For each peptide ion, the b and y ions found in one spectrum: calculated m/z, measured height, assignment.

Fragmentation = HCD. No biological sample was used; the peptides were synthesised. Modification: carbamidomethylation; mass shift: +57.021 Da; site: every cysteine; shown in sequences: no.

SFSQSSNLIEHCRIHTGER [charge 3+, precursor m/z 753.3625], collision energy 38
<pre>
• [175.119, 813] = y1
• [235.108, 751] = b2
• [462.231, 177] = y4
• [583.286, 949] = y9²⁺
• [599.290, 229] = y5
• [704.349, 679] = y11²⁺
• [712.374, 242] = y6
• [760.891, 219] = y12²⁺
• [817.913, 356] = y13²⁺
• [861.429, 632] = y14²⁺
• [904.945, 882] = y15²⁺
• [968.974, 275] = y16²⁺
• [1012.490, 999] = y17²⁺
</pre>

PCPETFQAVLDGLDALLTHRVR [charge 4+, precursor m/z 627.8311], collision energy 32
<pre>
• [175.119, 76] = y1
• [258.091, 127] = b2
• [483.304, 268] = y8²⁺
• [484.186, 85] = b4
• [540.817, 73] = y9²⁺
• [585.234, 222] = b5
• [597.359, 49] = y10²⁺
• [625.870, 539] = y11²⁺
• [683.383, 503] = y12²⁺
• [732.302, 108] = b6
• [739.926, 999] = y13²⁺
• [789.460, 350] = y14²⁺
• [824.978, 366] = y15²⁺
• [860.361, 98] = b7
• [889.008, 66] = y16²⁺
• [931.398, 168] = b8
</pre>

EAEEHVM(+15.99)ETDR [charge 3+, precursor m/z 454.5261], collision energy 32
<pre>
• [175.119, 937] = y1
• [290.146, 288] = y2
• [391.194, 643] = y3
• [452.203, 999] = y7²⁺
• [516.724, 414] = y8²⁺
• [520.236, 934] = y4
• [581.246, 425] = y9²⁺
• [616.764, 232] = y10²⁺
• [667.272, 725] = y5
• [766.340, 632] = y6
</pre>

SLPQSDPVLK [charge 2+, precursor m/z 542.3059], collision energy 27
<pre>
• [147.113, 12] = y1
• [201.123, 37] = b2
• [260.197, 10] = y2
• [298.176, 1] = b3
• [393.721, 4] = y7²⁺
• [442.248, 999] = y8²⁺
• [456.318, 70] = y4
• [498.790, 4] = y9²⁺
• [513.267, 1] = b5
• [571.345, 5] = y5
• [658.377, 49] = y6
• [786.436, 25] = y7
• [883.488, 129] = y8
</pre>

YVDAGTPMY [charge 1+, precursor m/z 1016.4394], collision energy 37
<pre>
• [182.081, 208] = y1
• [263.139, 514] = b2
• [313.122, 999] = y2
• [378.166, 929] = b3
• [410.174, 827] = y3
• [449.203, 41] = b4
• [506.225, 30] = b5
• [511.222, 48] = y4
• [607.272, 9] = b6
</pre>

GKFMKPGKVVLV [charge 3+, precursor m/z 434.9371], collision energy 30
<pre>
• [118.086, 999] = y1
• [186.124, 870] = b2
• [231.170, 356] = y2
• [296.667, 32] = b5²⁺
• [333.192, 323] = b3
• [345.194, 33] = b6²⁺
• [356.242, 228] = y7²⁺
• [420.289, 109] = y8²⁺
• [437.752, 74] = b8²⁺
• [464.233, 293] = b4
• [536.820, 392] = b10²⁺
• [559.344, 188] = y10²⁺
• [592.328, 160] = b5
• [593.362, 193] = b11²⁺
• [614.424, 59] = y6
• [689.380, 31] = b6
• [711.476, 377] = y7
• [839.571, 100] = y8
• [874.497, 59] = b8
• [973.565, 51] = b9
</pre>

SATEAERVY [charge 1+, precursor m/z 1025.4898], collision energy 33
<pre>
• [260.124, 76] = b3
• [389.167, 240] = b4
• [437.251, 720] = y3
• [460.204, 214] = b5
• [589.246, 123] = b6
• [637.330, 870] = y5
• [745.348, 999] = b7
• [844.416, 392] = b8
</pre>

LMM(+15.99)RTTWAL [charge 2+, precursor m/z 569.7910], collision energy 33
<pre>
• [132.102, 999] = y1
• [203.139, 609] = y2
• [245.132, 97] = b2
• [375.685, 38] = b6²⁺
• [468.725, 114] = b7²⁺
• [548.268, 76] = b4
• [649.316, 106] = b5
• [747.415, 144] = y6
• [750.364, 813] = b6
• [894.450, 541] = y7
• [936.443, 594] = b7
• [1007.480, 441] = b8
• [1025.491, 205] = y8
</pre>

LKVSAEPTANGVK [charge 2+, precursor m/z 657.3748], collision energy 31
<pre>
• [147.113, 78] = y1
• [242.186, 472] = b2
• [303.203, 37] = y3
• [341.255, 295] = b3
• [417.246, 72] = y4
• [428.287, 47] = b4
• [488.283, 20] = y5
• [499.324, 43] = b5
• [589.330, 14] = y6
• [600.833, 275] = y12²⁺
• [628.366, 90] = b6
• [686.383, 655] = y7
• [815.426, 166] = y8
• [886.463, 263] = y9
• [897.504, 14] = b9
• [973.495, 972] = y10
• [1068.568, 33] = b11
• [1072.563, 999] = y11
</pre>

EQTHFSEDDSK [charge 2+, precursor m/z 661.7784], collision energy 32
<pre>
• [147.113, 457] = y1
• [234.145, 999] = y2
• [258.108, 196] = b2
• [349.172, 221] = y3
• [464.199, 72] = y4
• [482.704, 235] = y8²⁺
• [496.215, 105] = b4
• [533.228, 112] = y9²⁺
• [643.283, 248] = b5
• [680.273, 452] = y6
• [827.342, 730] = y7
• [964.401, 340] = y8
• [1065.448, 338] = y9
• [1089.412, 101] = b9
</pre>

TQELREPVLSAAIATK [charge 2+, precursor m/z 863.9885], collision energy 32
<pre>
• [147.113, 577] = y1
• [230.114, 294] = b2
• [248.160, 943] = y2
• [319.198, 923] = y3
• [359.156, 136] = b3
• [432.282, 354] = y4
• [472.240, 50] = b4
• [477.256, 142] = b8²⁺
• [503.319, 209] = y5
• [533.798, 324] = b9²⁺
• [574.356, 69] = y6
• [577.314, 443] = b10²⁺
• [612.833, 501] = b11²⁺
• [628.341, 138] = b5
• [648.351, 768] = b12²⁺
• [661.388, 154] = y7
• [684.914, 271] = y13²⁺
• [704.893, 130] = b13²⁺
• [740.412, 45] = b14²⁺
• [749.435, 49] = y14²⁺
• [757.384, 219] = b6
• [774.472, 50] = y8
• [813.465, 59] = y15²⁺
• [854.437, 41] = b7
• [953.505, 307] = b8
• [970.593, 163] = y10
• [1066.589, 396] = b9
• [1099.636, 60] = y11
• [1153.621, 145] = b10
• [1224.658, 216] = b11
• [1295.695, 999] = b12
• [1408.779, 540] = b13
• [1479.817, 478] = b14
• [1580.864, 119] = b15
</pre>

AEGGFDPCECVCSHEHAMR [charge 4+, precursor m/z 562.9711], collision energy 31
<pre>
• [175.119, 172] = y1
• [201.087, 329] = b2
• [258.108, 34] = b3
• [306.159, 45] = y2
• [315.130, 41] = b4
• [377.197, 93] = y3
• [390.682, 74] = y6²⁺
• [434.198, 83] = y7²⁺
• [462.198, 32] = b5
• [514.213, 172] = y8²⁺
• [558.220, 999] = y13³⁺
• [563.748, 195] = y9²⁺
• [577.225, 172] = b6
• [596.562, 68] = y14³⁺
• [643.298, 160] = y5
• [643.763, 433] = y10²⁺
• [708.284, 424] = y11²⁺
• [780.357, 71] = y6
• [788.300, 321] = y12²⁺
• [836.826, 731] = y13²⁺
• [867.389, 101] = y7
• [894.339, 92] = y14²⁺
• [1027.420, 137] = y8
• [1126.488, 47] = y9
</pre>

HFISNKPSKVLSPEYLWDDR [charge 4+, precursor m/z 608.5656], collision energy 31
<pre>
• [175.119, 232] = y1
• [243.134, 15] = b6³⁺
• [285.135, 417] = b2
• [290.146, 538] = y2
• [296.130, 41] = y4²⁺
• [352.672, 50] = y5²⁺
• [398.219, 138] = b3
• [405.173, 269] = y3
• [434.203, 13] = y6²⁺
• [479.273, 45] = b13³⁺
• [485.251, 40] = b4
• [520.288, 28] = b9²⁺
• [522.288, 64] = b14³⁺
• [547.251, 51] = y8²⁺
• [569.822, 36] = b10²⁺
• [576.642, 39] = b15³⁺
• [591.252, 999] = y4
• [599.294, 67] = b5
• [626.364, 81] = b11²⁺
• [669.880, 118] = b12²⁺
• [704.336, 419] = y5
• [718.406, 41] = b13²⁺
• [727.389, 79] = b6
• [782.928, 170] = b14²⁺
• [864.459, 104] = b15²⁺
• [867.400, 310] = y6
• [996.442, 51] = y7
• [1093.495, 31] = y8
• [1138.637, 19] = b10
</pre>

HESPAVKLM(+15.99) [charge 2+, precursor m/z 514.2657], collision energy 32
<pre>
• [166.053, 511] = y1
• [267.109, 999] = b2
• [279.137, 340] = y2
• [337.699, 33] = y6²⁺
• [354.141, 267] = b3
• [375.201, 8] = b7²⁺
• [407.232, 389] = y3
• [431.743, 166] = b8²⁺
• [506.301, 121] = y4
• [522.231, 168] = b5
• [577.338, 41] = y5
• [621.299, 389] = b6
• [674.391, 284] = y6
• [749.394, 114] = b7
• [761.423, 388] = y7
• [862.478, 26] = b8
• [890.465, 123] = y8
</pre>